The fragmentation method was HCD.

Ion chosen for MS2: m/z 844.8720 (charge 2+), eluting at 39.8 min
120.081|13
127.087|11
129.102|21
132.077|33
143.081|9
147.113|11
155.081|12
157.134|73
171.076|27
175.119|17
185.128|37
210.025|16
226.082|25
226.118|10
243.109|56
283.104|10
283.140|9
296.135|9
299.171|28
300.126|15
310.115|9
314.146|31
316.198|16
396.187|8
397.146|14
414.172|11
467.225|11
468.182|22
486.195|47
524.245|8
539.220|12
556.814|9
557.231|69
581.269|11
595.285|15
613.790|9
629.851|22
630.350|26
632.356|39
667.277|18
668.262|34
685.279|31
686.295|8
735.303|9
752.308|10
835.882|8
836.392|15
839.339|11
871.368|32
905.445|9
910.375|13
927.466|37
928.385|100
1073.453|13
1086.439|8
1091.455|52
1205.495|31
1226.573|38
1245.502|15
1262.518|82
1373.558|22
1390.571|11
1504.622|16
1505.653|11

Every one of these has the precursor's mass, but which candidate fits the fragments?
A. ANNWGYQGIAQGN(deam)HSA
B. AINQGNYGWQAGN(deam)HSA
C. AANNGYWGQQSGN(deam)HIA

B = AINQGNYGWQAGN(deam)HSA. Matched b and y ions stand at 4 for A, 12 for B and 1 for C.

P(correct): 0.99
Ion assignments: 157.134 -> a2, 185.128 -> b2, 243.109 -> internal NQ, 296.135 -> y3-H2O, 299.171 -> b3, 310.115 -> internal GN(deam)H, 314.146 -> y3, 397.146 -> internal GN(deam)HS, 414.172 -> internal NQGN, 467.225 -> b5-NH3, 468.182 -> y5-H2O, 486.195 -> y5, 539.220 -> y6-H2O, 557.231 -> y6, 581.269 -> b6-NH3, 667.277 -> y7-H2O, 668.262 -> y7-NH3, 871.368 -> y8, 910.375 -> y9-H2O, 928.385 -> y9, 1091.455 -> y10, 1205.495 -> y11, 1245.502 -> y12-NH3, 1262.518 -> y12, 1373.558 -> y13-NH3, 1390.571 -> y13, 1504.622 -> y14